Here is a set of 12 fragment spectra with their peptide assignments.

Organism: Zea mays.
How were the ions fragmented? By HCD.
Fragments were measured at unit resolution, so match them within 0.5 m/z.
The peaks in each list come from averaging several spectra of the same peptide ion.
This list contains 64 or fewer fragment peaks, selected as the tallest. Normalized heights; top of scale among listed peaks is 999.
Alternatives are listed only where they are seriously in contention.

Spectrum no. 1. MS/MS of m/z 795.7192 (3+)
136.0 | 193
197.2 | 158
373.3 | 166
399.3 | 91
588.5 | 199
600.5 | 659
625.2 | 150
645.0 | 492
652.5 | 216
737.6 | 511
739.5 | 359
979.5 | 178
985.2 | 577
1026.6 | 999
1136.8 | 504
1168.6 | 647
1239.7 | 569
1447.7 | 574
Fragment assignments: 1026.6 y9, 600.5 b12-H2O^2+, 1168.6 y11, 985.2 y19^2+, 1447.7 y14, 1239.7 y12, 1136.8 y22^2+, 645.0 b13^2+, 739.5 y6, 652.5 y5, 136.0 imm Y, 197.2 b2-H2O, 399.3 b4-H2O
Peptide call: LTSDSPTHVHAAAAAESSQYVSR (prob. 90%)
Elemental formula: C100H157N31O37 | Calculated monoisotopic mass: 2384.1357 Da

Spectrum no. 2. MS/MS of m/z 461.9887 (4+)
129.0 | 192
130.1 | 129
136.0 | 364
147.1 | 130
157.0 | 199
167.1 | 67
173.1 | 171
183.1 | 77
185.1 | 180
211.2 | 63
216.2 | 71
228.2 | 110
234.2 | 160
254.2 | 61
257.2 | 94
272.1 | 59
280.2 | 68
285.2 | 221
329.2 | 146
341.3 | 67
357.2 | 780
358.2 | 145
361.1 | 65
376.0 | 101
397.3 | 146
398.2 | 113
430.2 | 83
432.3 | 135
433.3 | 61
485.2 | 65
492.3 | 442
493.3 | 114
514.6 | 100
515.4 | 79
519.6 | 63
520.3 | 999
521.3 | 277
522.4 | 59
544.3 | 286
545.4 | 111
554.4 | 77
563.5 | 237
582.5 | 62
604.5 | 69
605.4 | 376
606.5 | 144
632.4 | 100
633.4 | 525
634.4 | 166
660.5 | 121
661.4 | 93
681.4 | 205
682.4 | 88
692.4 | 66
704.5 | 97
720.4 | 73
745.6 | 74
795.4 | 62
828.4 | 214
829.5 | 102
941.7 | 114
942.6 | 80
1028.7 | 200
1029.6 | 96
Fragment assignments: 520.3 b4, 357.2 b3, 633.4 b5, 492.3 a4, 605.4 a5, 136.0 imm Y, 544.3 y4, 521.3 b4 iso1, 563.5 y9^2+, 828.4 y6, 681.4 y5, 1028.7 y8, 634.4 b5 iso1, 234.2 y2, 397.3 y3, 329.2 a3, 358.2 b3 iso1, 147.1 y1, 941.7 y7, 545.4 y4 iso1, 228.2 b2, 829.5 y6 iso1, 376.0 y9^3+, 1029.6 y8 iso1, 682.4 y5 iso1, 942.6 y7 iso1, 554.4 y9-H2O^2+, 720.4 b6, 216.2 y2-H2O, 341.3 y5^2+, 692.4 a6, 211.2 b2-NH3
Peptide call: RAEYLSPSLFHFYSK (prob. 99%)
Elemental formula: C88H125N21O23 | Calculated monoisotopic mass: 1843.9257 Da

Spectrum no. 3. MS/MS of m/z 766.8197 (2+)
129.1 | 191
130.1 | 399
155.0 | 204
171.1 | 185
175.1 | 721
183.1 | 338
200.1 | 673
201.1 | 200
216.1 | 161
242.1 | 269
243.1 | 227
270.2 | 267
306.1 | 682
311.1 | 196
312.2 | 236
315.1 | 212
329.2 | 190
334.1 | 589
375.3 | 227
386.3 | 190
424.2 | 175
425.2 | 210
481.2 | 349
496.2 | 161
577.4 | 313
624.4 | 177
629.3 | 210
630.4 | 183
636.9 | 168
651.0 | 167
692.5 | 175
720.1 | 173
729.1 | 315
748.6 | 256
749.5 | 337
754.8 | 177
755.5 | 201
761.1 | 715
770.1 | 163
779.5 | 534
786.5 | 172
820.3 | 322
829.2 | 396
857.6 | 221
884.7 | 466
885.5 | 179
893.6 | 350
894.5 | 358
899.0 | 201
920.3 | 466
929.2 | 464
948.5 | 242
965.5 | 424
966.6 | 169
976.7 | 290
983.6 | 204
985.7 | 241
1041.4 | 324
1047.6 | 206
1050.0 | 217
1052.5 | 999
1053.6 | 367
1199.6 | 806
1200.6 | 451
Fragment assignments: 1052.5 y10, 1199.6 y11, 175.1 y1, 306.1 a2, 334.1 b2, 779.5 y7, 1200.6 y11 iso1, 965.5 y9, 1053.6 y10 iso1, 894.5 y8, 481.2 b3, 577.4 y5, 948.5 y9-NH3, 375.3 y3, 692.5 y6, 966.6 y9 iso1
Peptide call: M(ox)WFSADSDSDLSR (prob. 90%) / MW(ox)FSADSDSDLSR (prob. 10%)
Too few site-determining ions to place the modification firmly.
Elemental formula: C64H93N17O25S | Calculated monoisotopic mass: 1531.6249 Da

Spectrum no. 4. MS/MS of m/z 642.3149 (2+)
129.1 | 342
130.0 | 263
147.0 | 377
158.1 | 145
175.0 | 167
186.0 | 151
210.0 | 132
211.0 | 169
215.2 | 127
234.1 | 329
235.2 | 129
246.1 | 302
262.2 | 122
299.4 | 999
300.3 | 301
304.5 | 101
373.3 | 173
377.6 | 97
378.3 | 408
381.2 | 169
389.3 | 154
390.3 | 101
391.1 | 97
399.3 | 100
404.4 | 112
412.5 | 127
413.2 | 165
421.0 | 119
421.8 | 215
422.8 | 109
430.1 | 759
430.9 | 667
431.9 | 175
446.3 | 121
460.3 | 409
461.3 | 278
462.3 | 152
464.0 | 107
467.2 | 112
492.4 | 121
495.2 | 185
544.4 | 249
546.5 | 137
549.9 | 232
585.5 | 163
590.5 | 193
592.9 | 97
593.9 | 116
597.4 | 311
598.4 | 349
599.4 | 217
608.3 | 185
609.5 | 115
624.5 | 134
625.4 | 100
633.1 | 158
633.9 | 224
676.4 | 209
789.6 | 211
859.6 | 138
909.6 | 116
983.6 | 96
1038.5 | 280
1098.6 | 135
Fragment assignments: 147.0 y1, 129.1 y1-H2O, 246.1 y2, 1038.5 b10, 549.9 y10^2+, 789.6 y7, 676.4 y6, 608.3 b6, 495.2 b5, 585.5 y11^2+, 186.0 b2, 158.1 a2, 1098.6 y10, 446.3 y4, 492.4 y9^2+, 909.6 b9 or y8-NH3, 467.2 a5, 464.0 y8^2+, 983.6 y9
Peptide call: NADGHITEAEVK (prob. 99%)
Elemental formula: C53H86N16O21 | Calculated monoisotopic mass: 1282.6153 Da

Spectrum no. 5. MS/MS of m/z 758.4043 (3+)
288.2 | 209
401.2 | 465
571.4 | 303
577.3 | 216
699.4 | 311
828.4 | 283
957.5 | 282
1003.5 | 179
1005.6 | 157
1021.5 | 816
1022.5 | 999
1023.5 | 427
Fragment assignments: 401.2 y3, 699.4 y6, 571.4 y5, 828.4 y7, 957.5 y8, 288.2 y2, 1003.5 b11
Peptide call: LGQISSASSTALAEEEQAVLIR (prob. 90%)
Elemental formula: C96H165N27O36 | Calculated monoisotopic mass: 2272.1911 Da

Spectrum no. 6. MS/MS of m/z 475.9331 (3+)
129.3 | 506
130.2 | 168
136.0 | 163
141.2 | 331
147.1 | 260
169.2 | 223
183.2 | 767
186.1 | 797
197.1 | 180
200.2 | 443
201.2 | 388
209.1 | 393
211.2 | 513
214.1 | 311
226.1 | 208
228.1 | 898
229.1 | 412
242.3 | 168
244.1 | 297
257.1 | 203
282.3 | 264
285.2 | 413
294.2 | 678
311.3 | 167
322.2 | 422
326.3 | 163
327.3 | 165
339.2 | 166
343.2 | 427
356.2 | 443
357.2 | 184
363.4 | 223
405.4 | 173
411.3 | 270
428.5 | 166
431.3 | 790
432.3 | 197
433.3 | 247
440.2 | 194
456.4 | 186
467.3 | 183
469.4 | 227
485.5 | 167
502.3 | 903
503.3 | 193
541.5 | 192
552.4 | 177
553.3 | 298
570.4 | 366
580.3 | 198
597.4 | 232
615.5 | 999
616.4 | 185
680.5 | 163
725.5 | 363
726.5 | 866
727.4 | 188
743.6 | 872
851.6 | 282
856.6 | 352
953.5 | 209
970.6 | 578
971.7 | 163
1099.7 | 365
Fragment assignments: 615.5 y5, 502.3 y4, 228.1 b2, 743.6 y6, 431.3 y3, 294.2 y2, 970.6 y8, 211.2 b2-NH3, 200.2 a2, 570.4 b5, 1099.7 y9, 856.6 y7, 553.3 b5-NH3, 147.1 y1, 597.4 y5-H2O, 432.3 y3 iso1, 503.3 y4 iso1, 541.5 y9-H2O^2+, 456.4 b4, 616.4 y5 iso1, 552.4 b5-H2O, 327.3 b3, 971.7 y8 iso1
Peptide call: LNVENIQIAHFK (prob. 99%)
Elemental formula: C65H104N18O18 | Calculated monoisotopic mass: 1424.7776 Da

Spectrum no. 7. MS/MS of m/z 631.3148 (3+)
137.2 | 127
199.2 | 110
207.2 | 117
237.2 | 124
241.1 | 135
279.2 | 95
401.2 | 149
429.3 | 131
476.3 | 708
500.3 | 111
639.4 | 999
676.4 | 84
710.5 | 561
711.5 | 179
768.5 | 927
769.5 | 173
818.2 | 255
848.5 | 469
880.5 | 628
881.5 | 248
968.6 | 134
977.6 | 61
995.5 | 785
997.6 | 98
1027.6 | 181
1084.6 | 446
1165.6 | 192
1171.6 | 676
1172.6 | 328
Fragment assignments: 639.4 y5, 768.5 y14^2+, 476.3 y4, 1171.6 y11, 880.5 y8, 710.5 y6, 1084.6 y10, 1172.6 y11 iso1, 818.2 y15^2+, 881.5 y8 iso1, 1165.6 b11-NH3, 1027.6 y9, 711.5 y6 iso1, 241.1 b2-NH3
Peptide call: QEVQVHSGFLGAYDSVR (prob. 99%)
Elemental formula: C83H126N24O27 | Calculated monoisotopic mass: 1890.9224 Da

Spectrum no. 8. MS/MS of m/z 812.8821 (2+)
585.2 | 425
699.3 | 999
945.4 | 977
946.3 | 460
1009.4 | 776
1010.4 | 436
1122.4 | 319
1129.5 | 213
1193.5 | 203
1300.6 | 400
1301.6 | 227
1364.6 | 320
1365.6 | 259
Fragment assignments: 699.3 y8, 1009.4 y10, 1010.4 y10 iso1, 585.2 y6, 1364.6 y14, 1122.4 y11, 1365.6 y14 iso1, 1193.5 y12
Peptide call: LM(ox)GNALYM(ox)GGPGAGQR (prob. 90%)
Elemental formula: C67H109N21O22S2 | Calculated monoisotopic mass: 1623.7497 Da

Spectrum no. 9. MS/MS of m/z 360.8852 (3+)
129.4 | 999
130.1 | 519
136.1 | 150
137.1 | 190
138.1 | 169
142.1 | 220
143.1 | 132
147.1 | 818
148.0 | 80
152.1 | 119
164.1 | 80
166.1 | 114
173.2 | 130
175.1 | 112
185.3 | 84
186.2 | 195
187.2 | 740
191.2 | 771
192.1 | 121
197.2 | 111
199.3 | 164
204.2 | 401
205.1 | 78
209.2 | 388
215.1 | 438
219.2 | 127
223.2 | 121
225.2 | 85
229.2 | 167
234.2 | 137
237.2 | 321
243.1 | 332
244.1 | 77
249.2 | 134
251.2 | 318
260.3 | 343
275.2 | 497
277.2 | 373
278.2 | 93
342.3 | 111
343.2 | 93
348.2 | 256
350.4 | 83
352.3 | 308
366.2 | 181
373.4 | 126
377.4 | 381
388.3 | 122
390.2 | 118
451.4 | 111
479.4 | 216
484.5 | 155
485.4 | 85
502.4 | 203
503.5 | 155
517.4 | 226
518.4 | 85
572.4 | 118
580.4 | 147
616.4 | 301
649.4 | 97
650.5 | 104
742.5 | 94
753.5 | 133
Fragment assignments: 147.1 y1, 187.2 a2, 275.2 y3, 215.1 b2, 204.2 y2, 377.4 y7^2+, 616.4 y6, 484.5 y9^2+, 753.5 y7, 388.3 y4
Peptide call: LTLHVEIAGK (prob. 99%)
Elemental formula: C49H85N13O14 | Calculated monoisotopic mass: 1079.6339 Da

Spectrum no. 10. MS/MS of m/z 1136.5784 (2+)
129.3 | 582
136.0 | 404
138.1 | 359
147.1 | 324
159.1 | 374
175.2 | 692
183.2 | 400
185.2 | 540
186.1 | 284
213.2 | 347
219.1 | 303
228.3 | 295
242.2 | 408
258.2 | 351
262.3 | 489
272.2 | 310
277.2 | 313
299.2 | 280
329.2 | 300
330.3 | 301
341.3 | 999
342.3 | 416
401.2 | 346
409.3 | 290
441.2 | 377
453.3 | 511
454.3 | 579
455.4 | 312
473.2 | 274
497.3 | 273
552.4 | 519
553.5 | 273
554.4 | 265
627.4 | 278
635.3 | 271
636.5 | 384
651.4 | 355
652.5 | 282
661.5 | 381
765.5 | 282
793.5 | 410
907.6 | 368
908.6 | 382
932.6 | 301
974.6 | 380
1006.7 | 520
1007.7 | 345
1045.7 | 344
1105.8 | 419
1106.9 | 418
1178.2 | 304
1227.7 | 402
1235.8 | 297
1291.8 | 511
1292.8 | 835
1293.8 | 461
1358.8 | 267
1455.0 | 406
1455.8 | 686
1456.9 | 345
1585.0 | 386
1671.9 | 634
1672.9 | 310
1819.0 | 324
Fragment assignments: 341.3 b3, 1292.8 y12, 175.2 y1, 1455.8 y13, 1671.9 y15, 454.3 b4, 185.2 a2, 552.4 y4, 453.3 y3, 1293.8 y12 iso1, 793.5 y7, 136.0 imm Y, 1585.0 y14, 908.6 y8, 651.4 y5, 213.2 b2, 1456.9 y13 iso1, 1819.0 y16, 1672.9 y15 iso1, 1235.8 y11
Peptide call: LVQLFSEYGEVVN(deam)AAVVYDR (prob. 99%)
Elemental formula: C104H158N24O33 | Calculated monoisotopic mass: 2271.1423 Da

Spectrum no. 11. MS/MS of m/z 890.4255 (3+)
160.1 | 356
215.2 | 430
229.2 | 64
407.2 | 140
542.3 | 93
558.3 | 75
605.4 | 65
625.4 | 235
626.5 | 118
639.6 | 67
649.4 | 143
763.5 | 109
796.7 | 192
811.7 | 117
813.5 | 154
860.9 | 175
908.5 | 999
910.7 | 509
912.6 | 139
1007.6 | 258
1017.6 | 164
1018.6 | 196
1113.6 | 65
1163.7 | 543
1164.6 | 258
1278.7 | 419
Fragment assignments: 908.5 y8, 1163.7 y11, 910.7 y18^2+, 215.2 b2-H2O, 1278.7 y12, 1007.6 y9, 1164.6 y11 iso1, 625.4 y5, 796.7 y16^2+, 860.9 y17^2+, 813.5 y23^3+, 626.5 y5 iso1, 811.7 y7
Peptide call: MTLC(cam)NMVVEAGGKN(deam)GVVPADETTFK (prob. 90%)
Elemental formula: C113H185N29O39S3 | Calculated monoisotopic mass: 2668.2547 Da

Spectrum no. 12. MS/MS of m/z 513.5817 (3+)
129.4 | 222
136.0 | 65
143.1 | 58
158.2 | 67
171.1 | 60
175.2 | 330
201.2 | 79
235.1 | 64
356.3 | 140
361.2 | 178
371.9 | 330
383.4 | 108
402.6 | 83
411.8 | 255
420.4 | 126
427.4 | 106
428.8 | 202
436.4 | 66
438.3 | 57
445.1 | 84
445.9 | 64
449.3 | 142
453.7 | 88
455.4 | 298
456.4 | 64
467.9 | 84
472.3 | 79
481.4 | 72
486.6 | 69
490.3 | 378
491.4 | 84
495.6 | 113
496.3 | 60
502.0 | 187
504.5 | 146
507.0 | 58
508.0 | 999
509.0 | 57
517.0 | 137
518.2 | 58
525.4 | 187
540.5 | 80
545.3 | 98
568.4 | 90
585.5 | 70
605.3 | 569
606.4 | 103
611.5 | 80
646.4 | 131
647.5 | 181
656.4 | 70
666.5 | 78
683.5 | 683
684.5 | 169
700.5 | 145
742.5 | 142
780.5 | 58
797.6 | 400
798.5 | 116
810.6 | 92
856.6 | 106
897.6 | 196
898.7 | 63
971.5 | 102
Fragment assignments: 508.0 prec-H2O^3+, 683.5 b7, 605.3 y5, 797.6 b8, 490.3 y4, 175.2 y1, 371.9 y6^2+, 455.4 b5, 428.8 y7^2+, 525.4 b10^2+, 647.5 y12-H2O^2+, 361.2 y3, 684.5 b7 iso1, 742.5 y6, 356.3 b4, 798.5 b8 iso1, 856.6 y7, 606.4 y5 iso1, 971.5 y8, 568.4 b6, 467.9 b9^2+, 491.4 y4 iso1, 472.3 y4-H2O, 666.5 b7-NH3, 656.4 y12^2+, 158.2 y1-NH3, 456.4 b5 iso1, 780.5 b8-NH3
Peptide call: RAAGVLDNHDEGER (prob. 99%)
Elemental formula: C61H99N23O24 | Calculated monoisotopic mass: 1537.7233 Da